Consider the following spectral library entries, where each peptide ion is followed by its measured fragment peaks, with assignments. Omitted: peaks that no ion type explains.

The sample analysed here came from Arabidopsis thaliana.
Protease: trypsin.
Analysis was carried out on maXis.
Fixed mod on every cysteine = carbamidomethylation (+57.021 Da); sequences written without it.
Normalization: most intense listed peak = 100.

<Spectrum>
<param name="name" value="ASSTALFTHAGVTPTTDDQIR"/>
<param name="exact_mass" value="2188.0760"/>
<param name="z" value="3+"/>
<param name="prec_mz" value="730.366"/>
<masses>228.0971 329.1429 367.1701 416.2625 418.1912 464.2296 473.2357 513.2616 523.7592 531.2841 622.8169 646.3114 671.3356 705.8519 724.6932 747.3626 756.3745 829.9088 848.4129 886.4500 921.9722 927.4518 945.4641 972.4971 972.9986 987.4853 1016.0129 1044.5093 1046.5111 1143.5756 1202.6013 1226.6124 1244.6266 1273.6449</masses>
<heights>4.8 10.9 5.6 8.7 7.6 5.3 61.0 7.9 17.4 9.3 7.4 14.5 5.2 7.2 4.9 22.5 8.0 18.7 26.0 29.4 21.4 12.5 100.0 5.7 10.3 6.5 30.0 7.7 22.3 21.6 10.5 7.9 17.2 6.6</heights>
<assignment>"b3-H2O+" "b4-H2O+" "int. THAG" "y3+" "b5+" "y8-H2O++" "y8++" "b6-H2O+" "y9++" "b6+" "b13++" "y5+" "b14++" "y13++" "precursor-NH3+++" "y6+" "y14++" "b17++" "y7+" "y16++" "y17++" "y8-H2O+" "y8+" "y18++" "y18++ M+1" "b10+" "y19++" "b11+" "y9+" "b12+" "y11+" "b13-H2O+" "b13+" "y12+"</assignment>
</Spectrum>
Confidence in the match: 0.99

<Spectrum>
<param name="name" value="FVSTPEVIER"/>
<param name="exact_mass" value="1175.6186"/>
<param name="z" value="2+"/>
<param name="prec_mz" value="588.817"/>
<masses>219.1499 516.3112 627.3508 645.3591 742.4069 843.4535 930.4866</masses>
<heights>14.1 20.1 13.7 11.7 100.0 23.6 87.9</heights>
<assignment>"a2+" "y4+" "y5-H2O+" "y5+" "y6+" "y7+" "y8+"</assignment>
</Spectrum>
Confidence in the match: 0.99